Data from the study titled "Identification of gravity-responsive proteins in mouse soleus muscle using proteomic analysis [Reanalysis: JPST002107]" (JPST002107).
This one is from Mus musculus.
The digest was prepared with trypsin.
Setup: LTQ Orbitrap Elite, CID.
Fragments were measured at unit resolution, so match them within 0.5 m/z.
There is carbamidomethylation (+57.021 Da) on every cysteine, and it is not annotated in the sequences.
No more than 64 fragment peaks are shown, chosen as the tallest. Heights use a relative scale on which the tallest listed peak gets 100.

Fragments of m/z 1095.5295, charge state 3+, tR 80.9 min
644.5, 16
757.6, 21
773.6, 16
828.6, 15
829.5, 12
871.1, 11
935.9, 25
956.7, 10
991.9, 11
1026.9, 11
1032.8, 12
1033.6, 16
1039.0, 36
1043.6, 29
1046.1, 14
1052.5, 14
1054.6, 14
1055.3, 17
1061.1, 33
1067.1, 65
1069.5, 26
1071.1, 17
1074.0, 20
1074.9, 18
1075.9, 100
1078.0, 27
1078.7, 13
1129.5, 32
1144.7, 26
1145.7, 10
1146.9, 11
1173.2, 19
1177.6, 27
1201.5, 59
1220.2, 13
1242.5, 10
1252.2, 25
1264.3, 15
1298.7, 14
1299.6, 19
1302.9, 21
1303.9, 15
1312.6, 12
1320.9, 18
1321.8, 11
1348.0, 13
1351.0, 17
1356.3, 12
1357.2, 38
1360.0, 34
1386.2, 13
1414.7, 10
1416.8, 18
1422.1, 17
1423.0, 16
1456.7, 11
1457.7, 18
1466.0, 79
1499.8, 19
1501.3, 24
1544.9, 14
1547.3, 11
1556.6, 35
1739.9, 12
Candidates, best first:
1. AVLASMDNENMHTPDIGGQGTTSQAIQDIIR picked at isotope +1 - uncertain
2. AVLASMDNENMHTPDIGGQ[Deamidated]GTTSQAIQDIIR - outside chance
3. AVLASMDNEN[Deamidated]MHTPDIGGQGTTSQAIQDIIR - outside chance
Annotated peaks for the leading candidate: y5 = 644.5 | y6 = 757.6 | y7 = 828.6 | y18 2+ = 935.9 | y8 = 956.7 | b19 2+ = 991.9 | y9 = 1043.6 | y20 2+ = 1054.6 | y10 = 1144.7 | y10 isotope = 1145.7 | y22 2+ = 1177.6 | b25 2+ = 1264.3 | y24 2+ = 1298.7 | y12 = 1302.9 | y12 isotope = 1303.9 | b26 2+ = 1320.9 | y25 2+ = 1356.3 | b13 = 1414.7 | y26 2+ = 1422.1 | y15 = 1544.9 | b16 = 1739.9